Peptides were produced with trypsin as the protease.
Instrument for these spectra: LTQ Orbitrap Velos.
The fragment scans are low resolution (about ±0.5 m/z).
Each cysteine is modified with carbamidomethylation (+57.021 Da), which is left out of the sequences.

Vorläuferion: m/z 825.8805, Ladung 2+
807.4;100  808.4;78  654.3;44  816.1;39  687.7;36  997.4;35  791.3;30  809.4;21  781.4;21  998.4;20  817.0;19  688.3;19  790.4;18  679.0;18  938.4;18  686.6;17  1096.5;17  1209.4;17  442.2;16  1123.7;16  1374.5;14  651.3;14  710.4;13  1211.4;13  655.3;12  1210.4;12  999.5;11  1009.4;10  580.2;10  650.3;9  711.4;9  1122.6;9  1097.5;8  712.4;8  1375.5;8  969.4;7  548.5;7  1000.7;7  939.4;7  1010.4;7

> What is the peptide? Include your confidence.
YIYDSAFHPDTGEK(+8) (very strong)

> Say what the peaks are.
654.3 [y6]; 687.7 [y12++]; 997.4 [b8]; 791.3 [y7]; 998.4 [b8 isotope]; 938.4 [y8]; 1096.5 [y10]; 1209.4 [b10]; 442.2 [y4]; 1374.5 [y12]; 1211.4 [y11]; 655.3 [y6 isotope]; 1210.4 [b10 isotope]; 1009.4 [y9]; 1097.5 [y10 isotope]; 1375.5 [y12 isotope]; 969.4 [a8]; 939.4 [y8 isotope]; 1010.4 [y9 isotope]

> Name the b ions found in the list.
b8 and b10.